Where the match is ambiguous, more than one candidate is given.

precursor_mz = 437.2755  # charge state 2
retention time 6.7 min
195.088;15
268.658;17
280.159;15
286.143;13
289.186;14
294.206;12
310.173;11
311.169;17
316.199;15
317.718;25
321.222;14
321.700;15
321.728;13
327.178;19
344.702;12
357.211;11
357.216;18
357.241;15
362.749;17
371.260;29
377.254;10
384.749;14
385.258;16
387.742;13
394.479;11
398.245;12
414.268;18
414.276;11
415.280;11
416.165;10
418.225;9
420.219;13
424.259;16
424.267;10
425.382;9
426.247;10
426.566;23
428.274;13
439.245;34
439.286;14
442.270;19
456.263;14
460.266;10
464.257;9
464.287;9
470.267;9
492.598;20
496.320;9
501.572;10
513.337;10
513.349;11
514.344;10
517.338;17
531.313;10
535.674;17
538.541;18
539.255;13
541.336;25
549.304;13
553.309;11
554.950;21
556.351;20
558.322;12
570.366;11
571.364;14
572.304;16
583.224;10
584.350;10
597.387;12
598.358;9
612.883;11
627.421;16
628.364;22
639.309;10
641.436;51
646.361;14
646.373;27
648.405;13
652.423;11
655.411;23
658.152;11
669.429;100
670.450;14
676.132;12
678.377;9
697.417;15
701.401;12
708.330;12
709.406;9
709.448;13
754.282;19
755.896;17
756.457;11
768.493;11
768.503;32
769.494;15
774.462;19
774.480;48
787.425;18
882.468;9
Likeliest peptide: VKEKALVS
Estimated confidence: 0.99
Theoretical neutral mass: 872.5331 Da | Matched intensity: 25% | Backbone bonds with an ion: 6 of 7 | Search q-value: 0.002 | Protein: Albumin (Alb, P07724) | Organism: Mus musculus | Observed mass: 872.536 Da | Order taken from the database: K4-A5
Annotation:
mz,ion
669.429,b6
641.436,a6
774.480,y7
768.503,b7
646.373,y6
628.364,y6-18
556.351,b5
442.270,int(EKAL)
517.338,y5
384.749,b7^2
387.742,y7^2
428.274,precursor-18^2
756.457,y7-18
357.211,b3

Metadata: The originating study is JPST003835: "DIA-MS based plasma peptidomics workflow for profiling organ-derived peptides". Source organism: Mus musculus. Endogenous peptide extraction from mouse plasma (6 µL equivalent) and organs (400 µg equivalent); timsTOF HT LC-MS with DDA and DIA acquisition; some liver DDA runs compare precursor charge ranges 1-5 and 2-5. Recorded for this sample: material: liver; extract: endogenous peptide extract. Digestion: none; peptides measured without protease treatment. What were the spectra measured on? timsTOF HT.